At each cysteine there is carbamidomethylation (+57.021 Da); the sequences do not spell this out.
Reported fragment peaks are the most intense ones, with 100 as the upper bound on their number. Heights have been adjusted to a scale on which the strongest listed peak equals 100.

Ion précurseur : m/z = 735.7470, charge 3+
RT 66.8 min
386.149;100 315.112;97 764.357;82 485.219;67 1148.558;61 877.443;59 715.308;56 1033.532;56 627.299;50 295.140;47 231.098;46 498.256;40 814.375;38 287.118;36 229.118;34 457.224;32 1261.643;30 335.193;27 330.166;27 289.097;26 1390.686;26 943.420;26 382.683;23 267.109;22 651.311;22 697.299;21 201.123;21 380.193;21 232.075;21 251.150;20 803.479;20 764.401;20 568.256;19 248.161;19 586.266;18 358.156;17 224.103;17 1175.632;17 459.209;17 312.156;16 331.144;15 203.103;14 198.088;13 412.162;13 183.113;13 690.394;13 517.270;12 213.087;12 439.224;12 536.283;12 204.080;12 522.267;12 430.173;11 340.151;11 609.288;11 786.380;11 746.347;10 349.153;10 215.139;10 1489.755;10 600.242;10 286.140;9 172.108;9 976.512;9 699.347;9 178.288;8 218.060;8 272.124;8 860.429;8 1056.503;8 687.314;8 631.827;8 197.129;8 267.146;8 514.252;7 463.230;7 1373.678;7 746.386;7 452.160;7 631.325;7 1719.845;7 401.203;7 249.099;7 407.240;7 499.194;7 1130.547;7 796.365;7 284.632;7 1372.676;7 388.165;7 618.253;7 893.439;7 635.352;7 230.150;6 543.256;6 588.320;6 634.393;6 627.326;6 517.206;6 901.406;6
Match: QHITPILINPDTDLVQFLK
How sure: about even, 60%
Measured neutral mass: 2204.219 Da
Peak annotations:
249.099,b2-NH3
463.230,b4-NH3
588.320,y10^2
634.393,y5
690.394,b6
803.479,b7
1175.632,y10

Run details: The sample derives from Escherichia coli. The sample: run type: fraction series; strain: K12; material: affinity pull-down eluate from cell lysate; genotype: SPA-tagged nusG; treatment: anti-FLAG pull-down, bait NusG; extract: sulfo-SDA crosslinked tryptic peptides, peptide size exclusion fraction; fraction: SEC fraction 08. Proteolysis was carried out with trypsin. The experiment used Orbitrap Fusion Lumos as its mass spectrometer.